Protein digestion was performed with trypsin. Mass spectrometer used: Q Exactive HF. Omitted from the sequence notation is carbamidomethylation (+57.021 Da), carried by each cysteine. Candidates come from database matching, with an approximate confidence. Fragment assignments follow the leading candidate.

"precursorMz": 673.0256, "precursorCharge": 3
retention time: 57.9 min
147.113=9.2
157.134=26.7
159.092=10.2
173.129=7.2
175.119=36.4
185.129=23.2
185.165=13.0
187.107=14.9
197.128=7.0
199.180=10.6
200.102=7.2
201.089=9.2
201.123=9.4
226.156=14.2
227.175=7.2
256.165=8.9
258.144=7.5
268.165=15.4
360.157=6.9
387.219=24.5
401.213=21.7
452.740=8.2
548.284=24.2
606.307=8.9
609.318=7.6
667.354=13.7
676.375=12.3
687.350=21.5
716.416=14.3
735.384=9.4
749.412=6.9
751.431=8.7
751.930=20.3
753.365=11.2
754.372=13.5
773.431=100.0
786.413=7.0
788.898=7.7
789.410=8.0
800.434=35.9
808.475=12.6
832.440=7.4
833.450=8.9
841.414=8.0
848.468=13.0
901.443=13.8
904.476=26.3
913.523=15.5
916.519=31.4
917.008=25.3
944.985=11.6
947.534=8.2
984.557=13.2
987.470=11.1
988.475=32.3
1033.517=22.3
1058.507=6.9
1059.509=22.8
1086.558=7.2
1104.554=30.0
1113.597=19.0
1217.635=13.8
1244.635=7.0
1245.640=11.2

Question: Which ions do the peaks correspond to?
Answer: y1 +R 175.119, y3 +PE 401.213, y4 +F 548.284, y5 +K 676.375, y6 +P 773.431, y6 2+ 387.219, y7 +M 904.476, y7 2+ 452.740, y8 +E 1033.517, y9 +A 1104.554, y10 +L 1217.635, y10 2+ 609.318, y13 2+ +MDI 788.898, y17 2+ 944.985, b7 687.350, b8 +I 800.434, b9 +L 913.523, b10 +A 984.557, b11 +E 1113.597, b12 +M 1244.635, precursor-NH3 3+ 667.354, internal AL-CO 157.134, internal AL 185.129, internal IL-CO 199.180, internal GAA 200.102, internal AE 201.089, internal PK 226.156, internal IL 227.175, internal AAL 256.165, internal LMD 360.157

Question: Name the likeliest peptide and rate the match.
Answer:
1. KGAALMDILAEMPKFPER: almost certain, 99%

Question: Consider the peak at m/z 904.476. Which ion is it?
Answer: m/z: 904.476 | Ion: y7 | Description: the last 7 residues (MPKFPER), charge 1+

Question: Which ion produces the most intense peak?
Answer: At m/z 773.431: y6, corresponding to the last 6 residues (PKFPER), charge 1+.

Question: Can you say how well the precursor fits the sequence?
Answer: Expected m/z 673.0252; deviation +0.7 ppm.